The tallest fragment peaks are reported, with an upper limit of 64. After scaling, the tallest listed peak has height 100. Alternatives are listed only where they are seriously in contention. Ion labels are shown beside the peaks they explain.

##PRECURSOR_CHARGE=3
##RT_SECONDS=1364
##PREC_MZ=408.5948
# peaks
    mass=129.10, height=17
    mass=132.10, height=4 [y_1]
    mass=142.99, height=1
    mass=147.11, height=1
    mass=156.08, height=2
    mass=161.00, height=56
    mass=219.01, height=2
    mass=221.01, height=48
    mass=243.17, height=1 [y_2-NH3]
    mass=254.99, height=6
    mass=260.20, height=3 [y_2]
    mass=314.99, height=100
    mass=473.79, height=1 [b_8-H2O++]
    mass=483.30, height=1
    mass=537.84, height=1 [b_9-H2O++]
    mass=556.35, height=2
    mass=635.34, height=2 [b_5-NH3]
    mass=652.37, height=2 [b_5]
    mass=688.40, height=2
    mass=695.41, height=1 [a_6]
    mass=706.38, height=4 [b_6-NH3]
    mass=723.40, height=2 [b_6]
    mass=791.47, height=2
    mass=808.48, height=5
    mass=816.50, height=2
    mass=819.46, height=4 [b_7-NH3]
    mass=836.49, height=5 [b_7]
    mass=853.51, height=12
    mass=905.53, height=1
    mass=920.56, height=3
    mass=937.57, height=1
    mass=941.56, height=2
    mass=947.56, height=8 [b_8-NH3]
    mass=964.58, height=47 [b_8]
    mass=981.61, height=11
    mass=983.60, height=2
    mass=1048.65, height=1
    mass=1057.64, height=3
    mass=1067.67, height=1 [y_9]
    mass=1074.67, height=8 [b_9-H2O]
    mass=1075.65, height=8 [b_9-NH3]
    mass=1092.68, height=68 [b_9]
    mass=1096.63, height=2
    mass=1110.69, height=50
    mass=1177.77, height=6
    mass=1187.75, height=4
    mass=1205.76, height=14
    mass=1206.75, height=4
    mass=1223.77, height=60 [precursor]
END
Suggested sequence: RTHTRALKKL
How sure: 0.99
Modified residues: none
Molecular formula: C53H98N20O13
Precursor mass error: +0.3 ppm
Bond coverage: 6 of 9
From protein: NFATC2-interacting protein (NFATC2IP, Q8NCF5)
Taxon: Homo sapiens
Order not fixed by the main ion series: T2-R5

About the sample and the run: organism=Homo sapiens. Conditions of this sample: strain: ECN90 beta-cell line; material: pancreatic beta cells; treatment: interferon-alpha; fraction: even HPLC fractions pool. Take into account that no protease digestion was applied to these peptides. What were the spectra measured on? Q Exactive HF.